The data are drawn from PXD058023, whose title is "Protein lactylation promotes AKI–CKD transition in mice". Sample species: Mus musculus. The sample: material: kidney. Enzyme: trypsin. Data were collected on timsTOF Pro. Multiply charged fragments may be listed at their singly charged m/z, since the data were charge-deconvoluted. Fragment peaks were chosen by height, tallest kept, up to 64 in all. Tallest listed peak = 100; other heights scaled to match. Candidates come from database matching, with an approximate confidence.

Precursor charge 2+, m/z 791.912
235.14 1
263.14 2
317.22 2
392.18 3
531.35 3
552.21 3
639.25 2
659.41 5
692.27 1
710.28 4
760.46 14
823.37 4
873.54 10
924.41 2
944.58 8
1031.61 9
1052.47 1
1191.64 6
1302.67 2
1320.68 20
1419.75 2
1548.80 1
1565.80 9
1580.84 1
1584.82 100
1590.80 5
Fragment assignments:
  235.14 a2
  263.14 b2
  317.22 y3
  392.18 b3
  531.35 y4
  552.21 b4
  639.25 b5
  659.41 y5
  692.27 b6-H2O
  710.28 b6
  760.46 y6
  823.37 b7
  873.54 y7
  924.41 b8
  944.58 y8
  1031.61 y9
  1052.47 b9
  1191.64 y10
  1302.67 y11-H2O
  1320.68 y11
  1419.75 y12
Leading candidate: YVEC[+57.0215]SALTQK[+86.0368]GLK
Confidence: 90%
Chemical formula: C69H115N17O23S | Matched intensity: 47% | Bond coverage: 10 of 12 | Order not shown by the fragments: G11-K13